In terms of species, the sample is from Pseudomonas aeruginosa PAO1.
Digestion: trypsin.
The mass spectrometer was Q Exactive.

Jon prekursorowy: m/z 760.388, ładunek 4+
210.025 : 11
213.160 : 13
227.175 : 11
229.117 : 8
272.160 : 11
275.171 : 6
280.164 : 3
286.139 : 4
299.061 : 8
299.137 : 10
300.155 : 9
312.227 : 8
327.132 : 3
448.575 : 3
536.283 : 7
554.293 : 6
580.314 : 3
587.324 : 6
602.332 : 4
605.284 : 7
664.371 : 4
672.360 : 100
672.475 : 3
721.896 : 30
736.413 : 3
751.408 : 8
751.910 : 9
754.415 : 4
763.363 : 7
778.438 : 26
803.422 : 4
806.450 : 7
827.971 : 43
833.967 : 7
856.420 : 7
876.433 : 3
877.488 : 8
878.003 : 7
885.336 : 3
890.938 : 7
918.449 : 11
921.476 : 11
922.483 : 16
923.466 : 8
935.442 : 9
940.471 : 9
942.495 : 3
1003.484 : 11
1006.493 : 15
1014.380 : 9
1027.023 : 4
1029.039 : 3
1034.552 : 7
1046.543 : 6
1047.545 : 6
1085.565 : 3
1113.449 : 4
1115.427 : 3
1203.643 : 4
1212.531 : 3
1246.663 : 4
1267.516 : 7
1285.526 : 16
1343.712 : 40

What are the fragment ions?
{"internal VI": 213.16, "internal EV": 229.12, "b3": 272.16, "internal VVI": 312.23, "y11+++": 448.58, "b6-H2O": 536.28, "b6": 554.29, "y9++": 580.31, "y11++": 672.36, "y12++": 721.90, "y13++": 778.44, "y6": 803.42, "y14++": 827.97, "y7": 918.45, "y8": 1046.54, "y8 M+1": 1047.55, "y19++": 1085.57, "y10": 1246.66, "b12-H2O": 1267.52, "b12": 1285.53, "y11": 1343.71}

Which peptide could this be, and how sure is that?
VATPANWEDGDEVVIVPSLKDEEEIKR
How sure: high